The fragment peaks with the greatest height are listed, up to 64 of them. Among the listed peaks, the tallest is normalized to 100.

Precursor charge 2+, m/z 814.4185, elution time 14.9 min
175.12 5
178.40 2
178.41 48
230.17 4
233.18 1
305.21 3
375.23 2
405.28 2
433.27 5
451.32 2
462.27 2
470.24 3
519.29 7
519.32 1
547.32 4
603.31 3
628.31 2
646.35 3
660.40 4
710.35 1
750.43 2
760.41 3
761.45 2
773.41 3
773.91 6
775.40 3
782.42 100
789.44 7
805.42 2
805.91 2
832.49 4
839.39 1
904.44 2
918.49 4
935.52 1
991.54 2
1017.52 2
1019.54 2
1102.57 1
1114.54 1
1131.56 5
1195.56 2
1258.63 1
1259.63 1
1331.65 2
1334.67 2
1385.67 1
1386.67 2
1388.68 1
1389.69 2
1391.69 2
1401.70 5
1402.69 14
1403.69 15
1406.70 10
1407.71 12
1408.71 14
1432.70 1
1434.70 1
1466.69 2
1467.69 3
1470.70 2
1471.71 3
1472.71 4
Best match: (tmtpro)-QNLEETM(ox)SSLR
Probability: 90%
Modified residues: a TMTpro tag on the N-terminus and oxidation on M7 | Calculated mass: 1626.8208 Da | Cleavages seen: 9 of 10 | Precursor neutral mass: 1626.822 Da | Order not shown by the fragments: S9-L10
Peaks accounted for:
y1+ 175.12
intact tag 305.21
y3+ 375.23
a1+ 405.28
b1+ 433.27
y4+ 462.27
a2+ 519.32
b2+ 547.32
y6-CH4SO+ 646.35
b3+ 660.40
y6+ 710.35
a4+ 761.45
y7-CH4SO+ 775.40
prec-CH4SO++ 782.42
b4+ 789.44
prec-H2O++ 805.42
prec-NH3++ 805.91
y7+ 839.39
y8-CH4SO+ 904.44
b5+ 918.49
a6+ 991.54
y9-CH4SO+ 1017.52
b6+ 1019.54
b7-CH4SO+ 1102.57
y10-CH4SO+ 1131.56
y10+ 1195.56

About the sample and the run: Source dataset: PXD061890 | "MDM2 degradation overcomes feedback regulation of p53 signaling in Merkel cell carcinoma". Organism(s): Homo sapiens. Protease: trypsin. Note that the data were acquired on Orbitrap Fusion Lumos with HCD fragmentation.